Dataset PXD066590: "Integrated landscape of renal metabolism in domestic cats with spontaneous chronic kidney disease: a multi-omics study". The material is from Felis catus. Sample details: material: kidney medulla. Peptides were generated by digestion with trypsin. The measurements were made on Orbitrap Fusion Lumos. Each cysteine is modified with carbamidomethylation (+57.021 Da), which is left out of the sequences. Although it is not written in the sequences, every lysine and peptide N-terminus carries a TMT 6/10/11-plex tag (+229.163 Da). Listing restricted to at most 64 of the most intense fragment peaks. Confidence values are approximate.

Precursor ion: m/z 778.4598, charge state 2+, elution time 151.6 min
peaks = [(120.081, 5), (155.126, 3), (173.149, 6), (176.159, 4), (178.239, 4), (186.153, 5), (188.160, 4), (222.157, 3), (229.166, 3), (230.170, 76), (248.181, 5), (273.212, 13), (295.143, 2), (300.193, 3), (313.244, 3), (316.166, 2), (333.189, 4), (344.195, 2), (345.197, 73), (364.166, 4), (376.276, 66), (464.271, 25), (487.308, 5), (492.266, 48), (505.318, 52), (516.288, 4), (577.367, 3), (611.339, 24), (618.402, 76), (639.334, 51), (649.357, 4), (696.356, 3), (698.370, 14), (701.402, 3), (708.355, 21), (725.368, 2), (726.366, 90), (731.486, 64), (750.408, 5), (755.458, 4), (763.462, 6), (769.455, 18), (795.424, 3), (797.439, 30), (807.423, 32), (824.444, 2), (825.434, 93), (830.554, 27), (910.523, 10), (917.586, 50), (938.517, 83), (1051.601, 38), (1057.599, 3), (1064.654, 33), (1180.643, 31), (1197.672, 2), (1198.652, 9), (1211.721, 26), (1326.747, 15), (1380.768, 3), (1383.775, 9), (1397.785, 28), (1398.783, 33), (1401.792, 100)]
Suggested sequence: DFFSVILEK (0.99)
Chemical formula: C69[13C]8H120N12[15N]2O19
Calculated monoisotopic mass: 1554.9063 Da
Mass error: -0.8 ppm
Explained intensity: 79%
Bond coverage: 8 of 8
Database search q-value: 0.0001
Measured neutral mass: 1554.905 Da
Stretches of unproven order: none
Labelled peaks: 120.081: imm. F | 230.170: intact tag | 295.143: int FF | 300.193: int SVI | 345.197: b1 | 376.276: y1 | 464.271: a2 | 487.308: y2-H2O | 492.266: b2 | 505.318: y2 | 611.339: a3 | 618.402: y3 | 639.334: b3 | 698.370: a4 | 708.355: b4-H2O | 726.366: b4 | 731.486: y4 | 769.455: precursor-H2O^2 | 797.439: a5 | 807.423: b5-H2O | 825.434: b5 | 830.554: y5 | 910.523: a6 | 917.586: y6 | 938.517: b6 | 1051.601: b7 | 1064.654: y7 | 1180.643: b8 | 1211.721: y8